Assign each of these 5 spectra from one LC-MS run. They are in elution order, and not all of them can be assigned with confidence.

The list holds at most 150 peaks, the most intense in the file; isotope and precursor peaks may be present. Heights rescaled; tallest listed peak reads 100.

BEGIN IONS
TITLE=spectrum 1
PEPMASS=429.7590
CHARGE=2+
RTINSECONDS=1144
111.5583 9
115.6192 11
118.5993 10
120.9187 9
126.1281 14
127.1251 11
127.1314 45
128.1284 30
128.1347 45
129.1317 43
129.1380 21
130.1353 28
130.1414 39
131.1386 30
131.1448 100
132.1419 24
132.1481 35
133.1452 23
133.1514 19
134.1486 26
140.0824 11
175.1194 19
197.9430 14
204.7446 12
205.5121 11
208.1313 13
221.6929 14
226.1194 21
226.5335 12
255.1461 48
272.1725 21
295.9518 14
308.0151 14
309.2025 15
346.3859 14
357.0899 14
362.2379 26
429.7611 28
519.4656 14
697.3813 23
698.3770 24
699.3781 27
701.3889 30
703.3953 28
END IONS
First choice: no reliable match

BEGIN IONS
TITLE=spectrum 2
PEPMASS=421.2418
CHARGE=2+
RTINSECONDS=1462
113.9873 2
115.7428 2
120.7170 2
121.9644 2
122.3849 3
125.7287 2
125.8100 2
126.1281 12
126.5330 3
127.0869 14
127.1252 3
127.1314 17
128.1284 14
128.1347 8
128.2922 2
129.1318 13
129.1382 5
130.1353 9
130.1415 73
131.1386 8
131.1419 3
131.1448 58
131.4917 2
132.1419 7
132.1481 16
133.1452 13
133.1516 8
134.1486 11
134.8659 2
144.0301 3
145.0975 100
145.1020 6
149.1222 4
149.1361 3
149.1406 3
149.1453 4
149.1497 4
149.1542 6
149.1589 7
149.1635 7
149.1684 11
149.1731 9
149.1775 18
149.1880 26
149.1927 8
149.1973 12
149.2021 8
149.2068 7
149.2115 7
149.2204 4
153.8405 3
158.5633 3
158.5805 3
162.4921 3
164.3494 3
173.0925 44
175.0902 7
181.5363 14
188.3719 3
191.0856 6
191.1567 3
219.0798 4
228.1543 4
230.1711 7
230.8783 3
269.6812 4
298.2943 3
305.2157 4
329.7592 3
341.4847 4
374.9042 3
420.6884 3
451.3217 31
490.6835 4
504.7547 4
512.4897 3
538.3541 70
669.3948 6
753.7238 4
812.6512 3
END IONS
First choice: unknown

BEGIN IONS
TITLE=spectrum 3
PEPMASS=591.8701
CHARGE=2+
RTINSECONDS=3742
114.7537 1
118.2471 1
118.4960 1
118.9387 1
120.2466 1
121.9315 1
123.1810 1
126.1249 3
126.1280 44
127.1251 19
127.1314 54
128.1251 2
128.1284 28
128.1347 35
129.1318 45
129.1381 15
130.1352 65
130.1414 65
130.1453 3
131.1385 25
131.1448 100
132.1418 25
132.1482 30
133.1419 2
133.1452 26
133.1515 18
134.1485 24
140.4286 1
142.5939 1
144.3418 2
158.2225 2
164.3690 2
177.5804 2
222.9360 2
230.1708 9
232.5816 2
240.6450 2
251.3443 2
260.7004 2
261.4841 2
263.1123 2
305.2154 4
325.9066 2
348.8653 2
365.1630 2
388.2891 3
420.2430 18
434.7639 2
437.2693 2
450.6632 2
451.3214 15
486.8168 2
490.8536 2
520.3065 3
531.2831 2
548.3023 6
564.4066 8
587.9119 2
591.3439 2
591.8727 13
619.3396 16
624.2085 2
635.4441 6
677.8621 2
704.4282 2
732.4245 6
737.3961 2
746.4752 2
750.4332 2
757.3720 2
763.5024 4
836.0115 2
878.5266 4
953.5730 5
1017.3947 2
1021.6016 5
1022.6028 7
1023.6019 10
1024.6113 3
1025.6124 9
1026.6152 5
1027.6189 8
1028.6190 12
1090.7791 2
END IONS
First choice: unassigned

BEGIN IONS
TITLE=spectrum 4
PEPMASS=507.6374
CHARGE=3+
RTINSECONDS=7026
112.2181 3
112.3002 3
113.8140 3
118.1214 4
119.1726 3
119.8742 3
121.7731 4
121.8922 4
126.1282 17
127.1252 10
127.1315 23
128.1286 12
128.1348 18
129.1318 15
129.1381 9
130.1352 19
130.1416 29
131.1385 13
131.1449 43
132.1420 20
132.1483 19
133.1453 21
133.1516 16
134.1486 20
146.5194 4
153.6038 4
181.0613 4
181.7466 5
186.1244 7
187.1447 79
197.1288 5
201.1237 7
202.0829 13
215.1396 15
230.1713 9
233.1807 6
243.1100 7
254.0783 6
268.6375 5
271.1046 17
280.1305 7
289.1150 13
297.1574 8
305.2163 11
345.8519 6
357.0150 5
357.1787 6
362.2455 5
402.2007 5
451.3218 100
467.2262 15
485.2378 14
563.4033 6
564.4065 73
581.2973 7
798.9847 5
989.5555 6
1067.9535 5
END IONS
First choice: unassigned

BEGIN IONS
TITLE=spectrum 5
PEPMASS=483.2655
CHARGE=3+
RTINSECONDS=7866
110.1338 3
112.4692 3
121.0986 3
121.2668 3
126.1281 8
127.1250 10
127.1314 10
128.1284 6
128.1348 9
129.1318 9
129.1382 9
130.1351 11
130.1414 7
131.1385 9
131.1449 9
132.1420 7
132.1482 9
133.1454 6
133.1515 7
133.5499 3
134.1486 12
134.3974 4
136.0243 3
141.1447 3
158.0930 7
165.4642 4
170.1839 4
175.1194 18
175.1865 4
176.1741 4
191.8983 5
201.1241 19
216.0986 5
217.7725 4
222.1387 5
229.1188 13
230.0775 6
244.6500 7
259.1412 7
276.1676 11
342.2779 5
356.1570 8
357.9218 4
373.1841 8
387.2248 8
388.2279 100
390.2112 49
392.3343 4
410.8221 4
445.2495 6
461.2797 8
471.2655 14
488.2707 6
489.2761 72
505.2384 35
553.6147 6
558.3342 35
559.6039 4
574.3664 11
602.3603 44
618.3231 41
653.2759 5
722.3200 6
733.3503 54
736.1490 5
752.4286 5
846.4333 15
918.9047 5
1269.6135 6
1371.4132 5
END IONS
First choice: unknown

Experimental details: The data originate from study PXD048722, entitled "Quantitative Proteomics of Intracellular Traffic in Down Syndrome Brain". Sample source (organism): Mus musculus. Sample conditions: strain: Ts65Dn x B6C3F1 offspring; material: cerebral cortex synaptic fraction; extract: Triton-insoluble synaptic fraction. The protein sample was treated with trypsin for digestion. What were the spectra measured on? Orbitrap Fusion.